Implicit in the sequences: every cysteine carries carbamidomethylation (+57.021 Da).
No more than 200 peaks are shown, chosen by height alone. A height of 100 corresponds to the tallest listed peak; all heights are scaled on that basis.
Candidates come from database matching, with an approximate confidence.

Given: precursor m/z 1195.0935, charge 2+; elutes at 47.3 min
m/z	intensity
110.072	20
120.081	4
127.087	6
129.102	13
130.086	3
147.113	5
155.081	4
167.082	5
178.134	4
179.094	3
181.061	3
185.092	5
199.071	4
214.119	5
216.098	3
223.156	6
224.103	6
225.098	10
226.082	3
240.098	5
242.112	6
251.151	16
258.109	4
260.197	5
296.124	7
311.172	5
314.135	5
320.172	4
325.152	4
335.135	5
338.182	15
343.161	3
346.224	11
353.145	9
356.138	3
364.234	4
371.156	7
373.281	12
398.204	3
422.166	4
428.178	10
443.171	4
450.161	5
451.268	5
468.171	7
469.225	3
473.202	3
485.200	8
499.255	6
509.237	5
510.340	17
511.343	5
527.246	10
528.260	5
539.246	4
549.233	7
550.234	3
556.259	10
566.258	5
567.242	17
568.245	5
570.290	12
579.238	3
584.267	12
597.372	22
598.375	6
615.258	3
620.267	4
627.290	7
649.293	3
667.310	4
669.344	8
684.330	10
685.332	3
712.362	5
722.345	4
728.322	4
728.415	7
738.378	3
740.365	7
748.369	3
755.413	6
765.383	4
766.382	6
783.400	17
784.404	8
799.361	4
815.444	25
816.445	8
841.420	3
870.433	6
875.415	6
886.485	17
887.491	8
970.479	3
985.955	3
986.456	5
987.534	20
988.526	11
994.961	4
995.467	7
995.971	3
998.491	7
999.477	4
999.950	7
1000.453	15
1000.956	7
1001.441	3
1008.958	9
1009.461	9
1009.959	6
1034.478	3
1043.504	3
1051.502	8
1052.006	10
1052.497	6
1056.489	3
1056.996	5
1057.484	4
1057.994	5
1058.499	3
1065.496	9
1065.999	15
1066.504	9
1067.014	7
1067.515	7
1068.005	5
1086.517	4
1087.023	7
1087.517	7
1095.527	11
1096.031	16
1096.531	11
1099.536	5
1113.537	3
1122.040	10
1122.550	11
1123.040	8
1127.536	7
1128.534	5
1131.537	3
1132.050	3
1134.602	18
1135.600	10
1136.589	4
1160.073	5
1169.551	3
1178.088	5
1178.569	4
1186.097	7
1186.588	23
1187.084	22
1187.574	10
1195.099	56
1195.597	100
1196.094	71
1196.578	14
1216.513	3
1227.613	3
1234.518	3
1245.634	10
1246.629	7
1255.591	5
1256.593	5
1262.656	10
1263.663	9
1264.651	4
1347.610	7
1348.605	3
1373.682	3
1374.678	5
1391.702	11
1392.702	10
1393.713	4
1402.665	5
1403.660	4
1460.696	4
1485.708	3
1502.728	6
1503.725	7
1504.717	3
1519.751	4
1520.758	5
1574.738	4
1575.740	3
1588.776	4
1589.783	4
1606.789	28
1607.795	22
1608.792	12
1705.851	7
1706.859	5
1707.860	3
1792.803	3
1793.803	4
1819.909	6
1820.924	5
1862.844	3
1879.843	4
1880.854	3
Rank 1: AKGPSENVSQEQFTASMSHLLK (prob. 99%)
Share of listed intensity explained: 74% | Bonds covered: 17 of 21 | Observed mass: 2388.172 Da
Explained peaks: 110.072 -> immonium H | 120.081 -> immonium F | 127.087 -> internal-GP-CO | 129.102 -> y1-H2O | 130.086 -> y1-NH3 | 147.113 -> y1 | 155.081 -> internal-GP | 167.082 -> internal-PS-H2O | 185.092 -> internal-PS | 214.119 -> internal-NV | 216.098 -> internal-SQ | 223.156 -> internal-HL-CO | 224.103 -> internal-GPS-H2O | 225.098 -> internal-SH | 240.098 -> internal-QE-H2O | 242.112 -> internal-GPS | 251.151 -> internal-HL | 258.109 -> internal-QE | 260.197 -> y2 | 296.124 -> internal-PSE-H2O | 314.135 -> internal-PSE | 320.172 -> internal-SHL-H2O | 325.152 -> internal-ENV-H2O | 338.182 -> internal-SHL | 343.161 -> internal-ENV | 356.138 -> internal-MSH | 364.234 -> internal-HLL | 371.156 -> internal-GPSE | 373.281 -> y3 | 428.178 -> internal-PSEN | 443.171 -> internal-SMSH | 451.268 -> internal-SHLL | 469.225 -> internal-MSHL | 473.202 -> internal-SQEQ | 510.340 -> y4 | 511.343 -> y4 M+1 | 527.246 -> internal-PSENV | 570.290 -> b6 | 597.372 -> y5 | 598.375 -> y5 M+1 | 667.310 -> b7-NH3 | 684.330 -> b7 | 685.332 -> b7 M+1 | 728.415 -> y6 | 765.383 -> b8-H2O | 766.382 -> b8-NH3 | 783.400 -> b8 | 784.404 -> b8 M+1 | 815.444 -> y7 | 816.445 -> y7 M+1 | 870.433 -> b9 | 886.485 -> y8 | 887.491 -> y8 M+1 | 987.534 -> y9 | 998.491 -> b10 | 999.950 -> b19-H2O²⁺ | 1000.453 -> b19-NH3²⁺ | 1000.956 -> b19-NH3²⁺ M+1 | 1008.958 -> b19²⁺ | 1009.461 -> b19²⁺ M+1 | 1009.959 -> b19²⁺ M+2 | 1056.489 -> b20-H2O²⁺ | 1056.996 -> b20-NH3²⁺ | 1065.496 -> b20²⁺ | 1065.999 -> b20²⁺ M+1 | 1066.504 -> b20²⁺ M+2 | 1067.014 -> b20²⁺ M+3 | 1086.517 -> y20-H2O²⁺ | 1087.023 -> y20-NH3²⁺ | 1087.517 -> y20-NH3²⁺ M+1 | 1095.527 -> y20²⁺ | 1096.031 -> y20²⁺ M+1 | 1096.531 -> y20²⁺ M+2 | 1099.536 -> a11 | 1113.537 -> b21-NH3²⁺ | 1122.040 -> b21²⁺ | 1122.550 -> b21²⁺ M+1 | 1127.536 -> b11 | 1128.534 -> b11 M+1 | 1134.602 -> y10 | 1135.600 -> y10 M+1 | 1186.097 -> precursor-H2O²⁺ | 1186.588 -> precursor-NH3²⁺ | 1187.084 -> precursor-NH3²⁺ M+1 | 1195.099 -> precursor²⁺ | 1195.597 -> precursor²⁺ M+1 | 1196.094 -> precursor²⁺ M+2 | 1245.634 -> y11-NH3 | 1246.629 -> y11-NH3 M+1 | 1255.591 -> b12 | 1256.593 -> b12 M+1 | 1262.656 -> y11 | 1263.663 -> y11 M+1 | 1373.682 -> y12-H2O | 1374.678 -> y12-NH3 | 1391.702 -> y12 | 1392.702 -> y12 M+1 | 1393.713 -> y12 M+2 | 1402.665 -> b13 | 1403.660 -> b13 M+1 | 1485.708 -> b14-H2O | 1502.728 -> y13-NH3 | 1503.725 -> b14 | 1504.717 -> b14 M+1 | 1519.751 -> y13 | 1520.758 -> y13 M+1 | 1574.738 -> b15 | 1575.740 -> b15 M+1 | 1588.776 -> y14-H2O | 1589.783 -> y14-H2O M+1 | 1606.789 -> y14 | 1607.795 -> y14 M+1 | 1608.792 -> y14 M+2 | 1705.851 -> y15 | 1706.859 -> y15 M+1 | 1707.860 -> y15 M+2 | 1792.803 -> b17 | 1793.803 -> b17 M+1 | 1819.909 -> y16 | 1820.924 -> y16 M+1 | 1862.844 -> b18-NH3 | 1879.843 -> b18 | 1880.854 -> b18 M+1

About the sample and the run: Species sampled: Homo sapiens. Protein digestion was performed with trypsin. Tandem mass spectra were obtained by HCD.